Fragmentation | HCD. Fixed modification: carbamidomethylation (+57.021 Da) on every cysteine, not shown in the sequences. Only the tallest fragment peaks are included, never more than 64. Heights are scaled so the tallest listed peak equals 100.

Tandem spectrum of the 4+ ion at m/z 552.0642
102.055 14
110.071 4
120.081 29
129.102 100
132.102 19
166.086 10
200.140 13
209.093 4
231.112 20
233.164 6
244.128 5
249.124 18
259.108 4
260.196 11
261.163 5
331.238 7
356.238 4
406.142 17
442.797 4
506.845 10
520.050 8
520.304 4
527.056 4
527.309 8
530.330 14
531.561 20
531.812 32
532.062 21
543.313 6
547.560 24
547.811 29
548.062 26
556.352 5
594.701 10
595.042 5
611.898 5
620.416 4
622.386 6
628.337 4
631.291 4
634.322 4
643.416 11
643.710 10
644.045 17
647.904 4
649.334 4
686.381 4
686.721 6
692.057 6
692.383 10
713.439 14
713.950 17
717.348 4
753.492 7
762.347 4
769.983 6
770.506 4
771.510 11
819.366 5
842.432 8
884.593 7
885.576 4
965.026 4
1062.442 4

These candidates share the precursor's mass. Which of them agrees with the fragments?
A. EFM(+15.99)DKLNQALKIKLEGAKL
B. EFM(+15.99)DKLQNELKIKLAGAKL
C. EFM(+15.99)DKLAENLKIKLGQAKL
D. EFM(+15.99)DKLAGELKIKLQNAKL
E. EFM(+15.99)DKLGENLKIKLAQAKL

E, i.e. EFM(+15.99)DKLGENLKIKLAQAKL. Matching the b and y ions to the spectrum gives 9 for A, 9 for B, 9 for C, 9 for D and 16 for E.

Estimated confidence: 99%
Peak assignments:
102.055	a(1)
120.081	Imm-F
132.102	y(1)
200.140	int AK
244.128	int DK
249.124	a(2)
259.108	b(2)-H2O
260.196	y(2)
331.238	y(3)
406.142	b(3)-H2O
442.797	y(8)²⁺
506.845	y(9)²⁺
530.330	y(5)
547.560	p-H2O⁴⁺
547.811	p-NH3⁴⁺
548.062	p-NH3⁴⁺ M+1
556.352	y(15)³⁺
594.701	y(16)³⁺
611.898	y(11)-NH3²⁺
620.416	y(11)²⁺
643.416	y(6)
643.710	y(17)³⁺
644.045	y(17)³⁺ M+1
692.057	b(18)³⁺
713.439	y(13)²⁺
762.347	b(6)-H2O
769.983	y(14)²⁺
771.510	y(7)
819.366	b(7)-H2O
884.593	y(8)
965.026	b(17)-NH3²⁺
1062.442	b(9)-H2O